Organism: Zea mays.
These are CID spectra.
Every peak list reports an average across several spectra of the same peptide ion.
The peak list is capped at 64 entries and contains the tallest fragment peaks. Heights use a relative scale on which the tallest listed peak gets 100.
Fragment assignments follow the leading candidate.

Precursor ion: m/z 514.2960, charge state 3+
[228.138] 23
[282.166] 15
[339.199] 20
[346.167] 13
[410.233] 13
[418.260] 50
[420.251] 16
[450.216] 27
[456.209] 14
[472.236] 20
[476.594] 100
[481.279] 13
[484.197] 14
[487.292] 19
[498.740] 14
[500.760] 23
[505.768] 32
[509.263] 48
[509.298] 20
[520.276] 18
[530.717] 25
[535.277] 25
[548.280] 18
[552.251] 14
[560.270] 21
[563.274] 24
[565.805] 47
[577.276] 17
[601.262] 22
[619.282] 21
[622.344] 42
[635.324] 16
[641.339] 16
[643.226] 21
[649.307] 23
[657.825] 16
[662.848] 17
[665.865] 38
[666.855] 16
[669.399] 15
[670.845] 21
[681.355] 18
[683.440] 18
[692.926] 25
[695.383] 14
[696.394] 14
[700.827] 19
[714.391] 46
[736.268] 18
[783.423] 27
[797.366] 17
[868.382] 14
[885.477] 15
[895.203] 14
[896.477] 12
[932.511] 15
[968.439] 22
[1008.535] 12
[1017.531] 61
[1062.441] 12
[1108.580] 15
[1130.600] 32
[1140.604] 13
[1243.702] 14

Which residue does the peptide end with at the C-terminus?
Lysine, symbol K.

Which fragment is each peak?
418.260 is y4, 783.423 is y7, 1017.531 is y9, 509.263 is y9++, 1130.600 is y10, 565.805 is y10++, 1243.702 is y11, 622.344 is y11++, 665.865 is y12++, 714.391 is y13++, 476.594 is y13+++, 505.768 is b9++, 500.760 is y9-NH3++

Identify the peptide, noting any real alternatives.
LPSLLSFDHLSLAK 99%